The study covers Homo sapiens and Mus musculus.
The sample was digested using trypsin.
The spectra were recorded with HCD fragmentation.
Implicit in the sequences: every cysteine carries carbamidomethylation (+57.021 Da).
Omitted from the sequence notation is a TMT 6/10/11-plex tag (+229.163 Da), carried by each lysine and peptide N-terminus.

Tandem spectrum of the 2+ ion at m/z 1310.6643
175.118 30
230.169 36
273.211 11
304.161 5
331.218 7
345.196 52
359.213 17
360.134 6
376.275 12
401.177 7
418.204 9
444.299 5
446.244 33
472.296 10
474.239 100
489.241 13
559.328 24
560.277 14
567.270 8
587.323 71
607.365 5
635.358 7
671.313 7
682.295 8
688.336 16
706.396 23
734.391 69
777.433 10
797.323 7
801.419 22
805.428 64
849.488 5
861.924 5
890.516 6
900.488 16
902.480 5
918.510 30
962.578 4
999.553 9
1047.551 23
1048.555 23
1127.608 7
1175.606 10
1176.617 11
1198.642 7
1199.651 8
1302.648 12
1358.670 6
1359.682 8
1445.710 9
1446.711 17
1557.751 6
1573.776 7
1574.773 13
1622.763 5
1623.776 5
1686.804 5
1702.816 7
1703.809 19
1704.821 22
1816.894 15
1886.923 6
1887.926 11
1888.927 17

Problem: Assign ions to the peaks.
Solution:
175.118,y1 +R
304.161,y2 +E
418.204,y3 +N
489.241,y4 +A
560.277,y5 +A
688.336,y6 +Q
801.419,y7 +L
900.488,y8 +V
999.553,y9 +V
1127.608,y10 +Q
1198.642,y11 +A
1358.670,y12 +C
1445.710,y13 +S
1573.776,y14 +Q
1702.816,y15 +E
1886.923,y17 +AL
345.196,b1 +D
474.239,b2 +E
587.323,b3 +L
734.391,b4 +F
805.428,b5 +A
918.510,b6 +L
1047.551,b7 +E
1175.606,b8 +Q
401.177,y3-NH3
671.313,y6-NH3
1703.809,b13-NH3
446.244,a2
559.328,a3
706.396,a4
777.433,a5
890.516,a6
360.134,internal-CAQ
230.169,whole tag
1048.555,b7 isotope
1176.617,b8 isotope
1199.651,y11 isotope
1359.682,y12 isotope
1574.773,y14 isotope
1704.821,b13-NH3 isotope
1887.926,y17 isotope
1888.927,y17 2nd isotope

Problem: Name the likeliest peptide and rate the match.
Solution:
#1 DELFALEQSCAQVVLQAANER: confident
Probable second peptide in the scan: ELYTLLNENYVEDDDNMFR, 2+, precursor 1311.62. Ions: b2 472.296, y4 567.270, b3 635.358, y5 682.295, y6 797.323, b5 849.488, b6 962.578